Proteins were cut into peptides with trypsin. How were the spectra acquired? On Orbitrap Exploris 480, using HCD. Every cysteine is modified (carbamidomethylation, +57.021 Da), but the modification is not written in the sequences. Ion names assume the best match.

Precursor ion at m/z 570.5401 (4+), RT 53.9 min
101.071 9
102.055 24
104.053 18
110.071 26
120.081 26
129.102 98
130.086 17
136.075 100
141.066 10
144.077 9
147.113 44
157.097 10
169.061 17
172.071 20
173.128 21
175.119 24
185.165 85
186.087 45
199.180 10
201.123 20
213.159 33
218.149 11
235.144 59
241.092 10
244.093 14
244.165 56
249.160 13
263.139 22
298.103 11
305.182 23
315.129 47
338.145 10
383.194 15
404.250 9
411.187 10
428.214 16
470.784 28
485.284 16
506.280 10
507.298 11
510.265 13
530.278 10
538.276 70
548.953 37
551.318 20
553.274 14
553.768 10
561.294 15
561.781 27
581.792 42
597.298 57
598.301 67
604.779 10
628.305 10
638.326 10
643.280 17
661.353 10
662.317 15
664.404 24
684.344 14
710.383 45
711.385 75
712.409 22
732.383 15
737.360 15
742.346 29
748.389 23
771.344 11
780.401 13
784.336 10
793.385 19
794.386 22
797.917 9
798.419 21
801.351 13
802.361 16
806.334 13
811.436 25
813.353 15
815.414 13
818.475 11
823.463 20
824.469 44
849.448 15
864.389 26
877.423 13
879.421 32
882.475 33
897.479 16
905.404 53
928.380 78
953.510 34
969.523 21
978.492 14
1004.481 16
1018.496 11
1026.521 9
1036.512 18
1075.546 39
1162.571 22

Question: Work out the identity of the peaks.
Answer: 136.075: imm Y | 129.102: y1-H2O | 538.276: y9^2 | 235.144: a2 | 905.404: b8 | 147.113: y1 | 581.792: y10^2 | 1075.546: y9 | 102.055: imm E | 1162.571: y10 | 263.139: b2 | 104.053: imm M | 130.086: y1-NH3 | 1004.481: b9 | 849.448: y7 | 978.492: y8 | 507.298: y4

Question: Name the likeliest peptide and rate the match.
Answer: VYNDRDAAVISPEDNLTMKK [99%]
Probable co-eluting peptide: ANELISTYAR (2+, m/z 569.30): 175.119: y1 | 186.087: b2 | 315.129: b3 | 428.214: b4 | 510.265: y4 | 597.298: y5 | 710.383: y6 | 823.463: y7